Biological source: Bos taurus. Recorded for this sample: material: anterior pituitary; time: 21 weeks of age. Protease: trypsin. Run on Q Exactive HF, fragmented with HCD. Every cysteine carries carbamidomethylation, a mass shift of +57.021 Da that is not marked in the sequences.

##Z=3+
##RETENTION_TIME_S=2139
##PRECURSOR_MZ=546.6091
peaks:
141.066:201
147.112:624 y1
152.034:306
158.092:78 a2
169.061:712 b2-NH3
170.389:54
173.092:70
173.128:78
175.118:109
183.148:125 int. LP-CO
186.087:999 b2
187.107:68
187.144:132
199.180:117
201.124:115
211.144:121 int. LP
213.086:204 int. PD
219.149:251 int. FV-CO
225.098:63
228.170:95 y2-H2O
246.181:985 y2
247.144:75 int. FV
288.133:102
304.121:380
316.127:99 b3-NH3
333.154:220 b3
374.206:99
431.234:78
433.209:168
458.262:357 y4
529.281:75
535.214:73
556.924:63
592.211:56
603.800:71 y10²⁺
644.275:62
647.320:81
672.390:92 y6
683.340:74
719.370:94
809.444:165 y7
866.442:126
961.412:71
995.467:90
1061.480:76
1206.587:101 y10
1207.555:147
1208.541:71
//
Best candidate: GQFVMEHHTLPDVK (confidence 99%)
Protein: Fraser extracellular matrix complex subunit 1 (FRAS1, F1N740)
Species: Bos taurus
Precursor neutral mass: 1636.805 Da
Order not fixed by the main ion series: G1-Q2, M5-H7, T9-L10, P11-D12